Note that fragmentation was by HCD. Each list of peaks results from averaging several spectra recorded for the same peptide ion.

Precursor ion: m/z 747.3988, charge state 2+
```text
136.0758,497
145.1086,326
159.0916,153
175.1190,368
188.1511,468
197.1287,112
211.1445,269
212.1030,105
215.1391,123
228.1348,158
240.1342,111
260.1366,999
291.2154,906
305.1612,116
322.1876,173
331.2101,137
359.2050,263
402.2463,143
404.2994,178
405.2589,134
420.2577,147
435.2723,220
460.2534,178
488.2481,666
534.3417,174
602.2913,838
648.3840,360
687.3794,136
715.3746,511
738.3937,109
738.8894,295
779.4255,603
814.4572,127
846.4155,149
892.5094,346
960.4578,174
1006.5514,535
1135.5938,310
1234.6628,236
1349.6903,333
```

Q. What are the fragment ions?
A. b1 260.1366, b4 602.2913, b3 488.2481, y6 779.4255, y8 1006.5514, b5 715.3746, y1 175.1190, y5 648.3840, y7 892.5094, intact tag 145.1086, y9 1135.5938, precursor-NH3++ 738.8894, b2 359.2050, y10 1234.6628, y3 435.2723, a3 460.2534, b7 960.4578, y4 534.3417, y2 322.1876, int. NL 228.1348, b6 846.4155, a2 331.2101, a5 687.3794, y2-NH3 305.1612, precursor-H2O++ 738.3937

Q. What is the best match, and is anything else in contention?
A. [iTRAQ4plex]-DVENLMNVLFR (0.99)

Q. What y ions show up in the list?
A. y1, y2, y3, y4, y5, y6, y7, y8, y9 and y10.

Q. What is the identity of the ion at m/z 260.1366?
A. At m/z 260.1366: b1, corresponding to the first residue (D), charge 1+.